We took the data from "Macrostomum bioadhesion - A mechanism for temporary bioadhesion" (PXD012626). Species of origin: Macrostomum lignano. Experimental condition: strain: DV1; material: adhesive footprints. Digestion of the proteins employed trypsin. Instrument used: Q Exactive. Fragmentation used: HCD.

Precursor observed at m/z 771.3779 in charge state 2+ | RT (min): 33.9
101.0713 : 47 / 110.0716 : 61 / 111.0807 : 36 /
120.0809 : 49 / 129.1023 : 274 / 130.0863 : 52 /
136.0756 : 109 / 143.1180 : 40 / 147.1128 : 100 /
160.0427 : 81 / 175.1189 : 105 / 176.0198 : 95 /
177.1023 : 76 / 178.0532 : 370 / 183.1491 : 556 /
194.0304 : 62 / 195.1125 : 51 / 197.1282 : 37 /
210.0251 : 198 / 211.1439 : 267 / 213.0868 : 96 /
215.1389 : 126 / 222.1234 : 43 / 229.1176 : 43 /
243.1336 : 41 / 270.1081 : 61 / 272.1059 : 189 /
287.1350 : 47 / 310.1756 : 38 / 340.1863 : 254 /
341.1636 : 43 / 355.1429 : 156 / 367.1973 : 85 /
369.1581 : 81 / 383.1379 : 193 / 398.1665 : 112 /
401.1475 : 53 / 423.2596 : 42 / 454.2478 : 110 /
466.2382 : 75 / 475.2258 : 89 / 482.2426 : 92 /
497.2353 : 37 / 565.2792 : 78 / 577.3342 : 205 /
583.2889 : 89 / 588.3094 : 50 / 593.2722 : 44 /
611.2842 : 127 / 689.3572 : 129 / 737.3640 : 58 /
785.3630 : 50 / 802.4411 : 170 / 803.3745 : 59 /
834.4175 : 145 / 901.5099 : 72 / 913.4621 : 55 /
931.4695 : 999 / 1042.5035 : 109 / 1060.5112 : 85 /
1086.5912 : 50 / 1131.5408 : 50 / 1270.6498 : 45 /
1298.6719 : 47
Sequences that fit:
1) C[Pyro-carbamidomethyl]KPIEPPC[Carbamidomethyl]PLGYK, fair, 75%
2) anything else, speculative, 25%
Measured neutral mass: 1540.741 Da
Fragment matches: 147.1128 -> y1, 310.1756 -> y2, 367.1973 -> y3, 577.3342 -> y5, 737.3640 -> y6, 834.4175 -> y7, 931.4695 -> y8, 466.2382 -> y8²⁺, 1060.5112 -> y9, 1270.6498 -> y11, 272.1059 -> b2, 369.1581 -> b3, 482.2426 -> b4, 611.2842 -> b5, 129.1023 -> y1-H2O, 130.0863 -> y1-NH3, 1042.5035 -> y9-H2O, 593.2722 -> b5-H2O, 341.1636 -> a3, 454.2478 -> a4, 583.2889 -> a5, 340.1863 -> int. PIE, 355.1429 -> int. PPC[Carbamidomethyl], 565.2792 -> int. PPC[Carbamidomethyl]PL, 136.0756 -> Y immonium